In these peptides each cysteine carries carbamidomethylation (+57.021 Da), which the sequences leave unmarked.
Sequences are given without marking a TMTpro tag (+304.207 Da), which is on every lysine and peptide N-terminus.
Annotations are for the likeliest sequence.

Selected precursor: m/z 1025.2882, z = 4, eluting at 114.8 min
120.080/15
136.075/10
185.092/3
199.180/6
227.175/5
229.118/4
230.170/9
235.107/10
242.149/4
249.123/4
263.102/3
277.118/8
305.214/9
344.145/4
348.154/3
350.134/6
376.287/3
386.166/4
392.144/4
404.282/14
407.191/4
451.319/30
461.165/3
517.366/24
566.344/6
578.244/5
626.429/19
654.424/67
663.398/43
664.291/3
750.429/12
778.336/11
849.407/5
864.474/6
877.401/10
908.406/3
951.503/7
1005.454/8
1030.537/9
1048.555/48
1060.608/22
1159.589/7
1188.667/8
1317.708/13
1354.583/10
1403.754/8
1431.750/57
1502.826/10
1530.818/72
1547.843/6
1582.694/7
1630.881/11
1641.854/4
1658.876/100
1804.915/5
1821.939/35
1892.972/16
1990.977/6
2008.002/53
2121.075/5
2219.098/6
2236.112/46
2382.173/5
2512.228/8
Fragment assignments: immonium F at 120.08, immonium Y at 136.08, int. PS at 185.09, int. IL-CO at 199.18, int. IL at 227.18, int. DL at 229.12, int. YA at 235.11, int. LQ at 242.15, int. FE-CO at 249.12, int. DF at 263.10, int. FE at 277.12, tag ion at 305.21, int. DLD at 344.15, int. FEA at 348.15, int. YAD at 350.13, a1 at 376.29, int. PSNS at 386.17, int. DFE at 392.14, b1 at 404.28, int. PPPD at 407.19, y1 at 451.32, b2 at 517.37, y2 at 566.34, a3 at 626.43, b3 at 654.42, y3 at 663.40, int. PPPDQE at 664.29, y4 at 750.43, y5 at 864.47, y6 at 951.50, y7-H2O at 1030.54, y7 at 1048.56, b7 at 1060.61, y8-NH3 at 1159.59, b8 at 1188.67, b9 at 1317.71, a10 at 1403.75, b10 at 1431.75, a11 at 1502.83, b11 at 1530.82, a12 at 1630.88, b12-NH3 at 1641.85, b12 at 1658.88, b13-NH3 at 1804.92, b13 at 1821.94, b14 at 1892.97, b15-NH3 at 1990.98, b15 at 2008.00, b16 at 2121.08, b17-NH3 at 2219.10, b17 at 2236.11, b19 at 2512.23
Putative IDs:
- VLHPPPDQENVQYADLDFEAILLQPSNSPDK, probability 0.99
Intensity explained: 92%
Backbone bonds with an ion: 22 of 30
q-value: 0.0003
Taxon: Mus musculus
Order not shown by the fragments: P4-D7, F18-E19, A20-Q24

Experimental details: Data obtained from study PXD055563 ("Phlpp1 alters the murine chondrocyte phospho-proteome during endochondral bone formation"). Species sampled: Mus musculus. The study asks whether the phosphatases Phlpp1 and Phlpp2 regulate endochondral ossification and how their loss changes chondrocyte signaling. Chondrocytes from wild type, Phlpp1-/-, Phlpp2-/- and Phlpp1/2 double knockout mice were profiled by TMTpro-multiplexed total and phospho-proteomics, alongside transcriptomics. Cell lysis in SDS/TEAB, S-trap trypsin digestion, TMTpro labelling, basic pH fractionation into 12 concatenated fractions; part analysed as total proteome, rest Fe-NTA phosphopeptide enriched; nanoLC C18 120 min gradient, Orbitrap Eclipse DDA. Proteolysis was carried out with trypsin.